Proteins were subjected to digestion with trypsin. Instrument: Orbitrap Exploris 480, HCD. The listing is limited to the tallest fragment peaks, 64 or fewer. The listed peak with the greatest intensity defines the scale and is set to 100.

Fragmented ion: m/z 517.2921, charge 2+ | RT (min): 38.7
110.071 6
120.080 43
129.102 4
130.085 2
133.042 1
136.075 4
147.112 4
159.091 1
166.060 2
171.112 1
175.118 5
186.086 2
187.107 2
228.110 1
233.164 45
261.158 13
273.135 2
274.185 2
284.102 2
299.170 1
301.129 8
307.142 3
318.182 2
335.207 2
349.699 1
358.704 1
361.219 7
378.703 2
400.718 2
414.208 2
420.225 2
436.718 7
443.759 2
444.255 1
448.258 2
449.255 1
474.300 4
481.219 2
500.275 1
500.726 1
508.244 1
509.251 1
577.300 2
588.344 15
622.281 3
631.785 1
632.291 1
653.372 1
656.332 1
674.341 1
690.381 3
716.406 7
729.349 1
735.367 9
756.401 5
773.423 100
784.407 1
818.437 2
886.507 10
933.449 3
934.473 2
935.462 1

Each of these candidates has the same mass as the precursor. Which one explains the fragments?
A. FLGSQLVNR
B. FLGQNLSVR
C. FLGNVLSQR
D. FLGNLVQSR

Candidate B: FLGQNLSVR. A count of matched b and y ions gives 8 for A, 12 for B, 8 for C and 8 for D.

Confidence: very strong, 99%
Fragment assignments: imm(F) = 120.080, internal LG = 171.112, y1 = 175.118, internal GQ = 186.086, internal SV = 187.107, a2 = 233.164, b2 = 261.158, y2 = 274.185, internal LGQ = 299.170, b3 = 318.182, y6-18^2 = 349.699, y6^2 = 358.704, y3 = 361.219, y7-17^2 = 378.703, y8^2 = 443.759, y4 = 474.300, y5 = 588.344, b6-17 = 656.332, y6 = 716.406, y7-17 = 756.401, y7 = 773.423, y8 = 886.507